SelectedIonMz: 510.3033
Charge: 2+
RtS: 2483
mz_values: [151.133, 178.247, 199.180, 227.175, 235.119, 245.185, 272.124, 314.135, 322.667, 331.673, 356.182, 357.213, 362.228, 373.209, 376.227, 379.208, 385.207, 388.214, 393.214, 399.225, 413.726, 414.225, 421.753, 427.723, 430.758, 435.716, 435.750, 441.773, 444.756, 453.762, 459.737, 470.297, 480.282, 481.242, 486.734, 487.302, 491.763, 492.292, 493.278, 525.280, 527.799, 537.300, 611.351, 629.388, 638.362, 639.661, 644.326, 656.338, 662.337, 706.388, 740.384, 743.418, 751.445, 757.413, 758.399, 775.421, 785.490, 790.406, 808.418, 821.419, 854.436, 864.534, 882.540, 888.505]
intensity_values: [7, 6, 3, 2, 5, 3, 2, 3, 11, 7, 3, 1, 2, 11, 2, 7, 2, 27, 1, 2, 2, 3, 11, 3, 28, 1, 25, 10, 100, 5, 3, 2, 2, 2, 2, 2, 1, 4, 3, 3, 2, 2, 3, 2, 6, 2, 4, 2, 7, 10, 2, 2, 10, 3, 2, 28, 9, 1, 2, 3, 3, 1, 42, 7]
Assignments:
  245.19 y2 +IL
  629.39 y6
  785.49 y7 +R
  882.54 y8 +P
  441.77 y8²⁺
  235.12 b2 +HP
  662.34 b6
  331.67 b6²⁺
  775.42 b7 +L
  388.21 b7²⁺
  888.51 b8 +I
  444.76 b8²⁺
  227.18 y2-H2O
  864.53 y8-H2O
  373.21 b3-H2O
  644.33 b6-H2O
  322.67 b6-H2O²⁺
  757.41 b7-H2O
  758.40 b7-NH3
  379.21 b7-H2O²⁺
  435.75 b8-H2O²⁺
  272.12 int. VGD
  385.21 int. VGDL
  399.23 int. GDLI
  525.28 int. PRVGD
  638.36 int. PRVGDL
Match: HPRVGDLIL
Assignment confidence: 99%
Close rivals: n/a
Calculated mass: 1018.5924 Da
Precursor mass error: -0.3 ppm
Matched intensity: 69%
Cleavages seen: 6 of 8
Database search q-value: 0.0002
Source protein: mRNA export factor GLE1 (GLE1, Q53GS7)
Taxon: Homo sapiens
Precursor neutral mass: 1018.592 Da
Order taken from the database: V4-D6

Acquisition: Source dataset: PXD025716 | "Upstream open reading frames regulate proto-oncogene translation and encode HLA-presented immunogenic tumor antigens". Material from Homo sapiens was analysed. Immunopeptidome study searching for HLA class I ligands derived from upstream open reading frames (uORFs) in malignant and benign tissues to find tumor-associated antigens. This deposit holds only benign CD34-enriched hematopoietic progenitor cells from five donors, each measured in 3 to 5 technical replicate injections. HLA class I immunoaffinity purification with pan-HLA antibody W6/32 from CD34-enriched progenitor cells; peptides separated on 25 cm PepMap nano-LC column, 90 min gradient, Orbitrap Fusion Lumos, data-dependent top-speed CID, m/z 400–650. No protease digestion was performed before the peptides were measured. Fragmentation = CID.